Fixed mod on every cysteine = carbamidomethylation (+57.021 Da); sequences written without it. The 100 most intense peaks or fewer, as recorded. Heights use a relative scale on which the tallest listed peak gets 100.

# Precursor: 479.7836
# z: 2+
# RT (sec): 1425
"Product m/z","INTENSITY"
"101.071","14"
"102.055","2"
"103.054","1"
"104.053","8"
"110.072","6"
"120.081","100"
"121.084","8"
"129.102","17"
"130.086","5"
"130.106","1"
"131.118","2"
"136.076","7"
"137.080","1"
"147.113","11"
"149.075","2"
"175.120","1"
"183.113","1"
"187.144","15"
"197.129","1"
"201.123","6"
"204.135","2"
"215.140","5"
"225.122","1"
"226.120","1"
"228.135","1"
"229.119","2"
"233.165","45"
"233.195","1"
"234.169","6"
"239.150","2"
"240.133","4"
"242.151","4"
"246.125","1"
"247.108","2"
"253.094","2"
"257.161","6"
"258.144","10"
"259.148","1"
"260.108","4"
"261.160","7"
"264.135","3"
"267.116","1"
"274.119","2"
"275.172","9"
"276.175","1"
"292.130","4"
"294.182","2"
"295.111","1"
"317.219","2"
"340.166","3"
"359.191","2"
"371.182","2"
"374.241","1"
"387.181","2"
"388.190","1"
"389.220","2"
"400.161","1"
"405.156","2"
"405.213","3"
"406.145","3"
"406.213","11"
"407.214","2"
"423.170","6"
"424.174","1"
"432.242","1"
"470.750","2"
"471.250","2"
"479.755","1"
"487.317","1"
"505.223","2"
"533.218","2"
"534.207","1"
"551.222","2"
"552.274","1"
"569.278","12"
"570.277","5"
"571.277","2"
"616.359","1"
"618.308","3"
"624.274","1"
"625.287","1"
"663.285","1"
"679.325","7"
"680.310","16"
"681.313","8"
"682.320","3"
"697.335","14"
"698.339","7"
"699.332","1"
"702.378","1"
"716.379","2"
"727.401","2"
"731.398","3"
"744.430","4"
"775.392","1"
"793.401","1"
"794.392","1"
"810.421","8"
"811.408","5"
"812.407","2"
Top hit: TIQELINK
Posterior probability: 90%
Elemental formula: C42H75N11O14
Theoretical neutral mass: 957.5495 Da
Precursor error: +3.3 ppm
Backbone bonds with an ion: 6 of 7
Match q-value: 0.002
Order not shown by the fragments: T1-I2
Annotation: 101.071 immonium Q, 102.055 immonium E, 129.102 y1-H2O+, 130.086 y1-NH3+, 130.106 y1-H2O+ M+1, 147.113 y1+, 187.144 a2+, 197.129 b2-H2O+, 215.140 b2+, 261.160 y2+, 374.241 y3+, 487.317 y4+, 616.359 y5+, 727.401 y6-NH3+, 744.430 y6+

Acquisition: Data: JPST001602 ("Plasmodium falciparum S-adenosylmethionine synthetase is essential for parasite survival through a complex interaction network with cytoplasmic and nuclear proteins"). Conditions of this sample: organism: Plasmodium falciparum; strain: NF54; extract: streptavidin pull-down of biotinylated proteins; method: nanoLC-MS/MS Orbitrap Exploris 480 DDA positive mode. The protease used was trypsin. The spectra were recorded with HCD fragmentation.